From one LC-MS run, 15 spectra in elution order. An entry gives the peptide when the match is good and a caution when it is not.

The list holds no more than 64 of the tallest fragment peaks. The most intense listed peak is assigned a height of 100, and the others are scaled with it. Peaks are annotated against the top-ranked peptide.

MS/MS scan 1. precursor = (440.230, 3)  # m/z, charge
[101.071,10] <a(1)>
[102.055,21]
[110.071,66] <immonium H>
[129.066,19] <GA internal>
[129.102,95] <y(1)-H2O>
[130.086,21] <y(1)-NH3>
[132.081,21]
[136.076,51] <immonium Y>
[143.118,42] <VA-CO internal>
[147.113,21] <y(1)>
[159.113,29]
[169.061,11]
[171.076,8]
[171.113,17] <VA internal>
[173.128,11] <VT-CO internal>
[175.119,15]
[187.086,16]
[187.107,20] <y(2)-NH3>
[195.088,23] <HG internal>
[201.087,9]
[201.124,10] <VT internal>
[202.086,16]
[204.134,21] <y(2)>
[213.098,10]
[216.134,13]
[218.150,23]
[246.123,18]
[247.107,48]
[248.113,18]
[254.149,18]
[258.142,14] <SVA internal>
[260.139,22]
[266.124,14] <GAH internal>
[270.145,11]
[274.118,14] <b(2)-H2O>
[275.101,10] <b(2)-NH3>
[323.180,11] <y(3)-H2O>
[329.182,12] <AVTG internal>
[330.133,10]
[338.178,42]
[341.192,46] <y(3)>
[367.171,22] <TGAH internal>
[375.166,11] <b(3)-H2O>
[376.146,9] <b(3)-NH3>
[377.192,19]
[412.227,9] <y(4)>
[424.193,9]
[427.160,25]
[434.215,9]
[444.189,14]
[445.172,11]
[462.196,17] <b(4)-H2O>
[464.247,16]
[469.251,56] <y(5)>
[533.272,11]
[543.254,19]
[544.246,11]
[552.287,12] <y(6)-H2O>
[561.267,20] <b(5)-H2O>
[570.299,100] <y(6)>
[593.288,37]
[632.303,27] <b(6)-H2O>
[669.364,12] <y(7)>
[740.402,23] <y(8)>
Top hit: QYTSVAVTGAHGK - 99%
PTMs: none; Stretches of unproven order: Q1-V5

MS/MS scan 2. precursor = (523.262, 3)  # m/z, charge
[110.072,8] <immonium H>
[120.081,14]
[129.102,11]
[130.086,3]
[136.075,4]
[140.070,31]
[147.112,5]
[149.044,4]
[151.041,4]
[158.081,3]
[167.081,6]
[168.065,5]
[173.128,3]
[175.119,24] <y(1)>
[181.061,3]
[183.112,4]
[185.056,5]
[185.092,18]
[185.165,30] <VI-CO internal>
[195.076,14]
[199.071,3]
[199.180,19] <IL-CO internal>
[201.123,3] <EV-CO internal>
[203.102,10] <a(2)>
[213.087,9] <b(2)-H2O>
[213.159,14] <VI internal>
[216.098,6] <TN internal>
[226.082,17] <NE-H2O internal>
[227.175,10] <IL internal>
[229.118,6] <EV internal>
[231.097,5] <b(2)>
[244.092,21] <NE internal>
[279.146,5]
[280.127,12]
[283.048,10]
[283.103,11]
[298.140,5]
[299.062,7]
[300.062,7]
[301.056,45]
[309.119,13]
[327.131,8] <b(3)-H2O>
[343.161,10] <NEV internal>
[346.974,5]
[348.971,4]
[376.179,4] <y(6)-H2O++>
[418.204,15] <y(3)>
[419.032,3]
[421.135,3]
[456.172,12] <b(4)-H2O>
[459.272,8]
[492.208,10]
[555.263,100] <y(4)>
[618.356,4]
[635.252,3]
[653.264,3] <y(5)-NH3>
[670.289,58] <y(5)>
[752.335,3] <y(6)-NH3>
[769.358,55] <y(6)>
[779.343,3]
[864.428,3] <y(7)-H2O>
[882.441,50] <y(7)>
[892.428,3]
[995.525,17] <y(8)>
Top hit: ETNEVILVDHNER - 99%
PTMs: none; Stretches of unproven order: E1-T2, N3-V5, N11-E12

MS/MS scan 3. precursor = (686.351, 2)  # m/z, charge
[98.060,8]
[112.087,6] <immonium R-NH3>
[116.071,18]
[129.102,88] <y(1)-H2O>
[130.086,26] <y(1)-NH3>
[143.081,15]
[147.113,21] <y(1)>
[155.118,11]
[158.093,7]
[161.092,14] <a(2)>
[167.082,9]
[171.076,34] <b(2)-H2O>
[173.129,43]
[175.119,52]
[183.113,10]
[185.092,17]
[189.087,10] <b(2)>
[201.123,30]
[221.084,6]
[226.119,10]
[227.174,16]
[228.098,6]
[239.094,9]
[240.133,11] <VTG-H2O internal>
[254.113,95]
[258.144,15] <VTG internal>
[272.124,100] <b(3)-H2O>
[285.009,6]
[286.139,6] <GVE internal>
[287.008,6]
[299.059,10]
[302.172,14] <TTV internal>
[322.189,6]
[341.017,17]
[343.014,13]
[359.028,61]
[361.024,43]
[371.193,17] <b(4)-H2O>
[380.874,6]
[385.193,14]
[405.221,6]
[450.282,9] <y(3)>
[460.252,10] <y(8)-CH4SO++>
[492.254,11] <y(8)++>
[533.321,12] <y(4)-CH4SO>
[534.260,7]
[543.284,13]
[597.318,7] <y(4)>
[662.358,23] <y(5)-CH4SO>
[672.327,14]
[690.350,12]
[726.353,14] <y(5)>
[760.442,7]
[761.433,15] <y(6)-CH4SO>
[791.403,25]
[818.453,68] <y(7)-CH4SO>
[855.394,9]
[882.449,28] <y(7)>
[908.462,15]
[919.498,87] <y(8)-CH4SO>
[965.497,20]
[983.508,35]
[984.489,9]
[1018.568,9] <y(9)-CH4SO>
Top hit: STTVTGVEM(+15.99)FRK - 99%
PTMs: oxidation on M9; Stretches of unproven order: S1-T2, T3-V4, G6-V7, F10-R11

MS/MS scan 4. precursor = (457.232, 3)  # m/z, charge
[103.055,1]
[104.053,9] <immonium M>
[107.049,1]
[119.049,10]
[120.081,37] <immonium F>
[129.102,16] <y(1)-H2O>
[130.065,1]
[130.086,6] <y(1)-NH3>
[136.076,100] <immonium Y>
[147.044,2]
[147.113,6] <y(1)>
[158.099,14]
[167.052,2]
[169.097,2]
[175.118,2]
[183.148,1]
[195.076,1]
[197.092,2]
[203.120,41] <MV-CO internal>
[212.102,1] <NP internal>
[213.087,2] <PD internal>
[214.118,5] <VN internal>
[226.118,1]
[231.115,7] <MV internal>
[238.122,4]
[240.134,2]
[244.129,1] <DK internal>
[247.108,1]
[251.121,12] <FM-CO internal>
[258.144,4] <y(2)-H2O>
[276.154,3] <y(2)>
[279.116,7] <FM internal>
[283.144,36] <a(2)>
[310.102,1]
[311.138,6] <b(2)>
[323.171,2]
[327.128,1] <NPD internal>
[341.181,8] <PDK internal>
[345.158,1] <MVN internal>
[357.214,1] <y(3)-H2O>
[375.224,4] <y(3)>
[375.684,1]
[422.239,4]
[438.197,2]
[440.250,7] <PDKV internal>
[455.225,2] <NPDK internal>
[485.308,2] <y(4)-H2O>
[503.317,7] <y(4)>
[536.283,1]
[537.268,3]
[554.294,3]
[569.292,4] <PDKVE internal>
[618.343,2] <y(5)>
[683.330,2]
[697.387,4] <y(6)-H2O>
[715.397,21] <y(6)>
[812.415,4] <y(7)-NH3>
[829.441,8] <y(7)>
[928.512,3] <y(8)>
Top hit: YFMVNPDKVEK - 99%
PTMs: none; Stretches of unproven order: Y1-F2

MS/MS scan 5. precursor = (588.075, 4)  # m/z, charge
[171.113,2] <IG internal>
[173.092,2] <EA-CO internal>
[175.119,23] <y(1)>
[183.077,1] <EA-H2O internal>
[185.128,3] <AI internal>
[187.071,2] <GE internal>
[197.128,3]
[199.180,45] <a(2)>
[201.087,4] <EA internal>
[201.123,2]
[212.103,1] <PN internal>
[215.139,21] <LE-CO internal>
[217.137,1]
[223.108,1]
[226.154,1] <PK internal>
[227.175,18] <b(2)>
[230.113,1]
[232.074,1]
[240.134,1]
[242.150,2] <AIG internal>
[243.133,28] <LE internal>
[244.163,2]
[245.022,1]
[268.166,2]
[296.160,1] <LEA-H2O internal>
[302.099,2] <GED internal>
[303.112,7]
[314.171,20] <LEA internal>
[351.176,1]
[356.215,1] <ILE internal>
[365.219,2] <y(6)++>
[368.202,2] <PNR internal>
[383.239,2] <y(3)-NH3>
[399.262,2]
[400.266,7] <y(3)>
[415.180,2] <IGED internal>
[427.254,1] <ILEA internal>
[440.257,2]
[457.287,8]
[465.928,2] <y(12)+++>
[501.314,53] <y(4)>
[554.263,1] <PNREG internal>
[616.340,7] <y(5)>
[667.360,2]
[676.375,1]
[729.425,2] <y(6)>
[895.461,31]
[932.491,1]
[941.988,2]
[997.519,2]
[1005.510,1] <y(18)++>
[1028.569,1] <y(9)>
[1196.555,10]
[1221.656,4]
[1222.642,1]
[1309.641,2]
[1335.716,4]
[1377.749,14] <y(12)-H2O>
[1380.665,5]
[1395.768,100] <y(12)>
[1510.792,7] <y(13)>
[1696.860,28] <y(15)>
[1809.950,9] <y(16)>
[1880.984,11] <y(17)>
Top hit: LILEAIGEDPNREGLLDTPKR - 99%
PTMs: none; Stretches of unproven order: G7-E8, P10-R12, E13-L15, P19-K20

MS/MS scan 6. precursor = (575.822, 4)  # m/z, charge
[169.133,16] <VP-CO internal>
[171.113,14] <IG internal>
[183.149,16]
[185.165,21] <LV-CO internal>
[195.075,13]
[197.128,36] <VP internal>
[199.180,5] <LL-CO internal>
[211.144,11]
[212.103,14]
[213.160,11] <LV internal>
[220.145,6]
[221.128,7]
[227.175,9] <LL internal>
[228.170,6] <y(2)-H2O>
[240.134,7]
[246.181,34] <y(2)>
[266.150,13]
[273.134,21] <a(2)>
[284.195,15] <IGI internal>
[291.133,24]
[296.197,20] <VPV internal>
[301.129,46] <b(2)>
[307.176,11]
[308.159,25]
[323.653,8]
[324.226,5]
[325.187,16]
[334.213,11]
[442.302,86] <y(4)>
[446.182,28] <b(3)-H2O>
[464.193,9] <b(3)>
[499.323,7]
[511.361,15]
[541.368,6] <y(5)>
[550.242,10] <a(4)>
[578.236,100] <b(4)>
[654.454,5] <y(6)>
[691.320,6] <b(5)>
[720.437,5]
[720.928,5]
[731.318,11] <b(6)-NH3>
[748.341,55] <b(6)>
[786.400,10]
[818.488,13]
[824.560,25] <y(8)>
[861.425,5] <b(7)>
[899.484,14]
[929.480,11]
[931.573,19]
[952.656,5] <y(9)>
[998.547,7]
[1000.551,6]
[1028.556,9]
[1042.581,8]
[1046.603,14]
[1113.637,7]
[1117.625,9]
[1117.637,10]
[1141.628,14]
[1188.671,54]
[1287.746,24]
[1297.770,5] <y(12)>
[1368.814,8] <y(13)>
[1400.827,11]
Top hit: HYYNIGIAADTEKGLLVPVVK - 99%
PTMs: none; Stretches of unproven order: H1-Y2, D10-E12, G14-L15, P18-V19, V20-K21
Probably co-isolated: NPLLVAADIYRPAAIK, 3+, precursor 575.67. Ions: 212.103 = b(2), 325.187 = b(3), 499.323 = y(5), 818.488 = y(7), 931.573 = y(8), 1046.603 = y(9), 1117.637 = y(10), 1188.671 = y(11), 1287.746 = y(12), 1400.827 = y(13)

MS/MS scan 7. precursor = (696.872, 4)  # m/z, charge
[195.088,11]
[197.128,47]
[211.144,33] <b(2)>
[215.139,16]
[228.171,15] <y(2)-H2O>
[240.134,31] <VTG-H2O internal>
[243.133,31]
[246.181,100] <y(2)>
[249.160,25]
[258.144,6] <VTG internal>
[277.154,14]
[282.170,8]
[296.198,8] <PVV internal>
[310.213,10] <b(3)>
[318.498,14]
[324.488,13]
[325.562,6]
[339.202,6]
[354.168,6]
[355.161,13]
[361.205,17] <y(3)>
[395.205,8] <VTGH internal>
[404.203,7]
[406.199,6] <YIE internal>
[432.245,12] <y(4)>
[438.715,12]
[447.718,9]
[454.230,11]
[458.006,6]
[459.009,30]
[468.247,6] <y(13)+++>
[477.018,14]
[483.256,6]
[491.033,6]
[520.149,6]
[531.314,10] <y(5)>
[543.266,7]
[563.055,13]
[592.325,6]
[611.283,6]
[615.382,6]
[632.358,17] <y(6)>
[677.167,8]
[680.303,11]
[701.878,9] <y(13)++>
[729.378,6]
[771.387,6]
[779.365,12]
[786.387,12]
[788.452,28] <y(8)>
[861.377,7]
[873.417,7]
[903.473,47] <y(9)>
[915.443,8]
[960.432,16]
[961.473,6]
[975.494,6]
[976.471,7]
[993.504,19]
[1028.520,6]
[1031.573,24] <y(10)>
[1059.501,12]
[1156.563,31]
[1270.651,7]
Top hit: LPVVTGHSESVYIEIEKDGVTVADVK - 90%
PTMs: none; Stretches of unproven order: L1-P2, V4-I13, E14-E16, G19-V20, V25-K26

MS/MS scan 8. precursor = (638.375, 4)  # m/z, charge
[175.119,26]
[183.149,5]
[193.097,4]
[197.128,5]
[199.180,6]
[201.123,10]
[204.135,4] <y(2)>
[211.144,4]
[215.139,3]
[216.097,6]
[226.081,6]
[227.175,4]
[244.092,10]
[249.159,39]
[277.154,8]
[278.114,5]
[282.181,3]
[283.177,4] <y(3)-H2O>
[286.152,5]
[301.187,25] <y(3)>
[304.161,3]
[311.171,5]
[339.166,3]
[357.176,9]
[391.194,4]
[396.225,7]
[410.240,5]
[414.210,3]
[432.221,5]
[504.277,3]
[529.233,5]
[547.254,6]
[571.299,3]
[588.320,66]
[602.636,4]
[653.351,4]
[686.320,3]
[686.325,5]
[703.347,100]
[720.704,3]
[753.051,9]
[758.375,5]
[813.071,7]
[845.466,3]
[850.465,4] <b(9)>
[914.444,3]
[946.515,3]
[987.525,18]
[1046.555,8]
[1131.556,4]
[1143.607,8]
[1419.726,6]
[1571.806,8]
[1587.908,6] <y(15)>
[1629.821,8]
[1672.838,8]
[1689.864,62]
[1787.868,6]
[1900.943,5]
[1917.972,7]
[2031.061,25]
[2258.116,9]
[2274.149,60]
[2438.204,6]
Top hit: VGNALPLANIPVGTVVHNIELKPGK - 60% or something unlisted - 40%
Probably co-isolated: LYNELLDNRFEVLLDDRQER, 4+, precursor 638.33. Ions: 175.119 = y(1), 277.154 = b(2), 304.161 = y(2), 432.221 = y(3), 588.320 = y(4), 703.347 = y(5), 1143.607 = y(9), 1419.726 = y(11), 1689.864 = y(13), 1917.972 = y(15), 2031.061 = y(16), 2274.149 = y(18)

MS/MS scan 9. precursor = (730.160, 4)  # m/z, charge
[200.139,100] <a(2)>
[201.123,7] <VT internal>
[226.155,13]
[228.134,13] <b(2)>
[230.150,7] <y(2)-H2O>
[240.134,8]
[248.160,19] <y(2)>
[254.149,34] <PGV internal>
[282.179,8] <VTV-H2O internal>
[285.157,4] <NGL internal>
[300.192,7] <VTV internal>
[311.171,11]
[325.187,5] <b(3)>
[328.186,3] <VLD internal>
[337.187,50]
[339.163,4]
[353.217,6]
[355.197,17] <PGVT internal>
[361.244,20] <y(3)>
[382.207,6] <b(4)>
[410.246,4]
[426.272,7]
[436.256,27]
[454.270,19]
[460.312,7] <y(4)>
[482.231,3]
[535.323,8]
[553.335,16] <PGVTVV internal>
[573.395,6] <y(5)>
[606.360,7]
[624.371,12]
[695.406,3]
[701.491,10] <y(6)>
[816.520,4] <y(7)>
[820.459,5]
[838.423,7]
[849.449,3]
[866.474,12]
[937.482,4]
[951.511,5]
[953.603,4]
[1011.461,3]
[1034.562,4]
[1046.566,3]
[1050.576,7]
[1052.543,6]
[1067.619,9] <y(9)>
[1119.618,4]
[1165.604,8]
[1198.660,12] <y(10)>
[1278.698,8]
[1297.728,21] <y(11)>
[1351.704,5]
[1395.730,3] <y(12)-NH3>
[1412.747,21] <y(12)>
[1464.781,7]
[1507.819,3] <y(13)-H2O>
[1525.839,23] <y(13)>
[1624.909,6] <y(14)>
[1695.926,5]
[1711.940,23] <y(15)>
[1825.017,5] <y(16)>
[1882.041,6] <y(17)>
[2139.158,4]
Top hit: NIPGVTVVAANGLSVLDVMNHDKLVITK - 99%
PTMs: none; Stretches of unproven order: N1-I2, V5-N11, N20-H21, T27-K28

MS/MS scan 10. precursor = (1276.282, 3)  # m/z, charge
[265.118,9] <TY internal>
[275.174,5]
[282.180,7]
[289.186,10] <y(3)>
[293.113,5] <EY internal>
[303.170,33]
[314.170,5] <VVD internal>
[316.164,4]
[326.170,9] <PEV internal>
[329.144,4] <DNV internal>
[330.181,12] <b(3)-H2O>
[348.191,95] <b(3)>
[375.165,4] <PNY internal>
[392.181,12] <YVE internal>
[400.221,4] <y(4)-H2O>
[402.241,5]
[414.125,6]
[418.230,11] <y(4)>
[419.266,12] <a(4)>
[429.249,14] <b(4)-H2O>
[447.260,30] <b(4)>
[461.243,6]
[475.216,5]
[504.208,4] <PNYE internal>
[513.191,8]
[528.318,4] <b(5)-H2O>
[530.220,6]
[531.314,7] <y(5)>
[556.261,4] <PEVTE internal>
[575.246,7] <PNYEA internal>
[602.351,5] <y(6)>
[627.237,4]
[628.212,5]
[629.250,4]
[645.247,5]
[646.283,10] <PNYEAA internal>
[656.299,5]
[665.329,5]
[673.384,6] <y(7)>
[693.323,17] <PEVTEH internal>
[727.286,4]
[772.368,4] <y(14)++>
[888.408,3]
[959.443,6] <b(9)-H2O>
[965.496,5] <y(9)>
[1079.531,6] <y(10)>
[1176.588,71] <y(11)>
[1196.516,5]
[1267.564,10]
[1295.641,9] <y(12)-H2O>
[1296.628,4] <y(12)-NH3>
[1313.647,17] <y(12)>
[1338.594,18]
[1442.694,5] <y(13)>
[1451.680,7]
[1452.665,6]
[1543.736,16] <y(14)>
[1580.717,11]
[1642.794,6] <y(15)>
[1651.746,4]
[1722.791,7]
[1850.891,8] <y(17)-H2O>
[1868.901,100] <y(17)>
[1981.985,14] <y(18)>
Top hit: SIFVVDSNDNVTYVEYLPEVTEHPNYEAAIEAAK - 90%
PTMs: none; Stretches of unproven order: S1-F3, V5-Y16, P18-E19, Y26-E27, A32-K34

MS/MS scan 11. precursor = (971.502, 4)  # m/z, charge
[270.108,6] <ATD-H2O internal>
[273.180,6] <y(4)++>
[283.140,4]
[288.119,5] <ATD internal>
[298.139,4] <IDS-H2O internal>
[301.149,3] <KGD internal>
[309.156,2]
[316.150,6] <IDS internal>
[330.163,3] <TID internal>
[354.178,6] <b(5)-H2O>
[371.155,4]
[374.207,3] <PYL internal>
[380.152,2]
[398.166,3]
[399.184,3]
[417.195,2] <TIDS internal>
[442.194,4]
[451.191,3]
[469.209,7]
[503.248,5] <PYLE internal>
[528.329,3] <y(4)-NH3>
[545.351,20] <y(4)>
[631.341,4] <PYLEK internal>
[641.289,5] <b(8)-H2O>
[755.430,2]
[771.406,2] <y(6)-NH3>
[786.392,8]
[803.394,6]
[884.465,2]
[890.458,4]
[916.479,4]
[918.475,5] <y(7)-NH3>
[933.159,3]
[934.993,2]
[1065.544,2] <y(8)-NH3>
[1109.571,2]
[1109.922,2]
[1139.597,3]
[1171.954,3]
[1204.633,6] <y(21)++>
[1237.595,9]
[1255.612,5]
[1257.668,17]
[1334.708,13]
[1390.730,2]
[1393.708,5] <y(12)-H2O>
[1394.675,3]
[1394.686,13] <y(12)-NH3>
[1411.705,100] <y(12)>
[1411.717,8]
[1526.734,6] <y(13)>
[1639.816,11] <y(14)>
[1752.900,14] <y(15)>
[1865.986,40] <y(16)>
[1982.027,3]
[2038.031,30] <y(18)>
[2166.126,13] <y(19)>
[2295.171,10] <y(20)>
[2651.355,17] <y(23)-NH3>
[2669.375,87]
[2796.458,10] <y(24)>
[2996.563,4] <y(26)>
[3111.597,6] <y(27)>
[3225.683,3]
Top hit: AGAATDATIDSLKPYLEKGDILIDGGNTFFQDTIRR - 90%
PTMs: none; Stretches of unproven order: A1-I9, S11-L12, K13-Y15, G19-D20, G25-D32, T33-R36

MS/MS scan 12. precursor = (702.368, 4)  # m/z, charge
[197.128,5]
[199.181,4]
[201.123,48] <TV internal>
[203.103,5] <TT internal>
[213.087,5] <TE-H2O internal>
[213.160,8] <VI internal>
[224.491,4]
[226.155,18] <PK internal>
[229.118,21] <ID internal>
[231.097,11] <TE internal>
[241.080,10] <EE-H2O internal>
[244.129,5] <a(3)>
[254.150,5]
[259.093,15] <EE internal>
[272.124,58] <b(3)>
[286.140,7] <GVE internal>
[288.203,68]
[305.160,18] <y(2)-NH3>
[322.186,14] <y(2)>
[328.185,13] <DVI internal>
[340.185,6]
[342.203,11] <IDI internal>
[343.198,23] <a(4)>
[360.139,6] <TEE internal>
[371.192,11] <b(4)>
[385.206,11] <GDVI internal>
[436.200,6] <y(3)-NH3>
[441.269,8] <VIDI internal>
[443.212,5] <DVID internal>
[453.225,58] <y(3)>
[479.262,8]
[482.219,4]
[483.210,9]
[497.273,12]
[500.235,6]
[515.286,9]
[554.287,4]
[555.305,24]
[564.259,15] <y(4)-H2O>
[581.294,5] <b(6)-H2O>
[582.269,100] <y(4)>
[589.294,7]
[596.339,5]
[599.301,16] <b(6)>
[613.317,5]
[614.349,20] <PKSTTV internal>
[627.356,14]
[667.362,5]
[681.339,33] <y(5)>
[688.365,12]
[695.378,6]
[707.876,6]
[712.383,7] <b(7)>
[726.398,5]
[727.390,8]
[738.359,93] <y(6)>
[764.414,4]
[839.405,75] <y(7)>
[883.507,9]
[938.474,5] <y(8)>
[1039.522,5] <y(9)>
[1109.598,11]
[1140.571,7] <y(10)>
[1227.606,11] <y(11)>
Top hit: VGDVIDIIGLTEEPKSTTVTGVEMFR - 99%
PTMs: none; Stretches of unproven order: V1-D3, I5-D6, I8-K15, F25-R26

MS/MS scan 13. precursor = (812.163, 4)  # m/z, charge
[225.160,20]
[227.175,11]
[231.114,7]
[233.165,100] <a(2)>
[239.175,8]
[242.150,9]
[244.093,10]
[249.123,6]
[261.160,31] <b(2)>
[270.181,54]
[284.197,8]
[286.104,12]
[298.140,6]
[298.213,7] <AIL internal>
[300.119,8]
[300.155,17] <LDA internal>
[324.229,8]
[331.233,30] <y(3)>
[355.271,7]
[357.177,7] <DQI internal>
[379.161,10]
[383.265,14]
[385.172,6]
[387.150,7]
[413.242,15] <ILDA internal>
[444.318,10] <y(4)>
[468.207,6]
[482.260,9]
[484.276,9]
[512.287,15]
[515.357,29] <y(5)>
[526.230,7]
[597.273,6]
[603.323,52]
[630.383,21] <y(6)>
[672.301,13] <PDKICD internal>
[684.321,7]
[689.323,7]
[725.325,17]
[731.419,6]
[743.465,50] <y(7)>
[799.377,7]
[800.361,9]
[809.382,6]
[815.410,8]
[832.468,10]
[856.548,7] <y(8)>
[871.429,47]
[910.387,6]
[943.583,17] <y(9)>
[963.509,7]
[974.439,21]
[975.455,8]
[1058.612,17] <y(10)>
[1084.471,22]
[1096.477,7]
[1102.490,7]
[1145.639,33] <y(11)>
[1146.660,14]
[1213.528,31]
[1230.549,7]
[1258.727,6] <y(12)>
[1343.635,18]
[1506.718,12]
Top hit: LFTSESVTEGHPDKICDQISDSILDAILAK - 90%
PTMs: none; Stretches of unproven order: L1-F2, T3-Q18, L28-K30
Probably co-isolated: GLVLIAFSQYLQQCPFDEHVK, 3+, precursor 812.42. Ions: 270.181 = b(3), 383.265 = b(4), 512.287 = y(4), 871.429 = y(7), 974.439 = y(8), 1343.635 = y(11)

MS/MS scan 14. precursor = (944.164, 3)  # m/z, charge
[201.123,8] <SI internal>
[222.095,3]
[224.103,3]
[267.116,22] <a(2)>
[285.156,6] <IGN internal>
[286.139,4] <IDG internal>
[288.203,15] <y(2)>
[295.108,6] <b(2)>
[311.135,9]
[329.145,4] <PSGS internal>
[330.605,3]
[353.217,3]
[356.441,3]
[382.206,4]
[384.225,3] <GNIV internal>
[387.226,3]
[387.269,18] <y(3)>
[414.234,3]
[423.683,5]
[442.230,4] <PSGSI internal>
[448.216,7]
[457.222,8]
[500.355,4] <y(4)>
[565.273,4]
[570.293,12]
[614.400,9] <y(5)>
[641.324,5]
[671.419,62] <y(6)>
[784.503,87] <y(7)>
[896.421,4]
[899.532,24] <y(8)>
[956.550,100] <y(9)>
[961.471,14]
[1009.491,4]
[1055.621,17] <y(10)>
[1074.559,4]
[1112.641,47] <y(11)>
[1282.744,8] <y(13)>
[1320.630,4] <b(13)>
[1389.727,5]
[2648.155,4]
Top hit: MYPSGSIQAGNTLIDGLGVGDIGNIVLR - 90%
PTMs: none; Stretches of unproven order: M1-Y2, P3-L13, I14-D15, G16-L17, L27-R28

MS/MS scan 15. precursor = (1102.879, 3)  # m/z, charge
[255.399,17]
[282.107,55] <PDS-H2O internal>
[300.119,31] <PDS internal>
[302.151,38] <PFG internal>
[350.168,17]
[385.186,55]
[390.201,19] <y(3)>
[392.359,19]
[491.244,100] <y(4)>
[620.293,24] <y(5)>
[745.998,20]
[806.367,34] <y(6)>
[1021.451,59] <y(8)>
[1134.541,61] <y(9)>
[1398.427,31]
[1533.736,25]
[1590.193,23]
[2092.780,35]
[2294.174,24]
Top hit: ALPFGTVLTLAATGSEMNPDSVITNWETNEK - 60% or something unlisted - 40%

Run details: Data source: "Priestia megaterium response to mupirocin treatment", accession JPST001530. The sample under study is from Priestia megaterium NBRC 15308 = ATCC 14581. The study examines the expression of two isoleucyl-tRNA synthetase genes (ileS1, constitutive; ileS2, stress-induced and conferring mupirocin resistance) in Priestia megaterium. Cells were grown under control conditions and with mupirocin, and their proteomes were analysed. Recorded for this sample: strain: NBRC 15308 (ATCC 14581). Cleavage enzyme: trypsin. Tandem mass spectra were obtained on Q Exactive.